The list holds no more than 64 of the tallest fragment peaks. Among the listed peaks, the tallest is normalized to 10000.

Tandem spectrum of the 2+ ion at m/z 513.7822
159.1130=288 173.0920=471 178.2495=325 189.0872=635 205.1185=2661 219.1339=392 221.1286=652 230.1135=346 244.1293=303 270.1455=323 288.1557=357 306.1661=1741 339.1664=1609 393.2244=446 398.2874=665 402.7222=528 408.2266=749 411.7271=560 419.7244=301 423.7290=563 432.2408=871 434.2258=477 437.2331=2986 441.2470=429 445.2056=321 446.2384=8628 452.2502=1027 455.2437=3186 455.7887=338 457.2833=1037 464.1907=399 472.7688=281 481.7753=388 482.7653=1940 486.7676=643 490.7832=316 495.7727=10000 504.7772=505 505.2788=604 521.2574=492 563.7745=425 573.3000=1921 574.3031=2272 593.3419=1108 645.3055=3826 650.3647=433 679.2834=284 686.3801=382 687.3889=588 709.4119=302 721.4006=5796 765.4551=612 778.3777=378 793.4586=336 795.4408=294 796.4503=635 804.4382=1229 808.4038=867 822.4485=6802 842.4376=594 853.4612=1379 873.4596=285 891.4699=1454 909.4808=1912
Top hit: ALAHISGATSV (prob. 0.99)
Elemental formula: C44H75N13O15; Precursor error: -0.7 ppm; Share of listed intensity explained: 49%; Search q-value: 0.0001; From protein: Nucleolar RNA helicase 2 (DDX21, Q9NR30); Residues: 614-624; Organism: Homo sapiens; Neutral mass: 1025.550 Da; Residues whose order the peaks leave open: A1-L2, A3-H4
Marked peaks:
- y2, 205.1185
- y3, 306.1661
- y5, 434.2258
- y6, 521.2574
- y9, 842.4376
- b4, 393.2244
- b6, 593.3419
- b7, 650.3647
- b8, 721.4006
- b9, 822.4485
- b9(2+), 411.7271
- b10, 909.4808
- b10(2+), 455.2437
- y3-H2O, 288.1557
- b9-H2O, 804.4382
- b9-H2O(2+), 402.7222
- b10-H2O, 891.4699
- b10-H2O(2+), 446.2384
- precursor-H2O(2+), 504.7772
- internal-AT, 173.0920
- internal-TS, 189.0872
- internal-GAT, 230.1135
- precursor-H2O(2+) 13C, 505.2788

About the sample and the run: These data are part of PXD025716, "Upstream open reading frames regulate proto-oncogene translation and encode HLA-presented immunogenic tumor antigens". Sample species: Homo sapiens. The sample: material: CD34-enriched hematopoietic progenitor cells from mobilized blood; clinical group: benign (no hematological malignancy); extract: HLA class I peptides (W6/32 immunoaffinity); method: nano-LC-MS/MS, Orbitrap Fusion Lumos, CID, positive. Prep note: protease digestion skipped. Fragmentation: CID.